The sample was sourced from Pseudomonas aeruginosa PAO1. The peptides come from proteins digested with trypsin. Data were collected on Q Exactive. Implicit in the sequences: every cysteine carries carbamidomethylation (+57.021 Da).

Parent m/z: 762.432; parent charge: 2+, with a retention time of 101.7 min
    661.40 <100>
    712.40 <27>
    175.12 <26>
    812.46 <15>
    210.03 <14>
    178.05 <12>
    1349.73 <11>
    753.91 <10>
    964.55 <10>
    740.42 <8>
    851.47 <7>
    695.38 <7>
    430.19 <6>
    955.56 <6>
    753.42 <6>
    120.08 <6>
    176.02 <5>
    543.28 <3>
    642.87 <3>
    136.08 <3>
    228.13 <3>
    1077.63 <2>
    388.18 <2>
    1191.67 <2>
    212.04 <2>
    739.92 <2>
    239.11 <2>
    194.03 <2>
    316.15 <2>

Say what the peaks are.
175.12,y1
228.13,int LN
316.15,b3
388.18,y3-NH3
430.19,b4
543.28,b5
661.40,y11 2+
695.38,y6-NH3
712.40,y6
753.42,parent-H2O 2+
753.91,parent-NH3 2+
812.46,b7
851.47,y7-NH3
964.55,y8-NH3
1349.73,b12

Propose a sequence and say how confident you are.
SDLNLLRPPLTER, 0.99

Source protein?
Glucose dehydrogenase (gcd, Q9I1I5), residues 551 to 563.